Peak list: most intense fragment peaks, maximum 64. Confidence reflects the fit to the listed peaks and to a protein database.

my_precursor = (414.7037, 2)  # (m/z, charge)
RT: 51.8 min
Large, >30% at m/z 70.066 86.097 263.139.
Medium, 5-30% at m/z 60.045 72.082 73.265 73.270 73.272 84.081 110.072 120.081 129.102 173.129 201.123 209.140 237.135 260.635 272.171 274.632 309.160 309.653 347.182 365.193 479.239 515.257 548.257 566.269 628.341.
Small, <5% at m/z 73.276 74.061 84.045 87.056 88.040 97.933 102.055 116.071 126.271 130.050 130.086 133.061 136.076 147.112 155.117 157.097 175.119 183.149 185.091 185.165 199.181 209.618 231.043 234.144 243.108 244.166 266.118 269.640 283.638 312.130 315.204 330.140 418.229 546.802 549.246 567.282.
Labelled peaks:
263.139: y2
237.135: b2
365.193: b3
479.239: b4
566.269: b5
283.638: b5^2
347.182: b3-H2O
548.257: b5-H2O
549.246: b5-NH3
274.632: b5-H2O^2
209.140: a2
157.097: internal SP-CO
185.091: internal SP
243.108: internal QN
312.130: internal QNS-H2O
330.140: internal QNS
60.045: imm(S)
70.066: imm(P)
72.082: imm(V)
84.045: imm(Q-NH3)
87.056: imm(N)
110.072: imm(H)
120.081: imm(F)
Potential peptides:
  HVQNSPF (moderate)

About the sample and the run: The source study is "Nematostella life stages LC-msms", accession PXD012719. The biological source of the sample is Nematostella vectensis. Protein cleavage by trypsin. For these measurements the instrument was Q Exactive and fragmentation was done by HCD.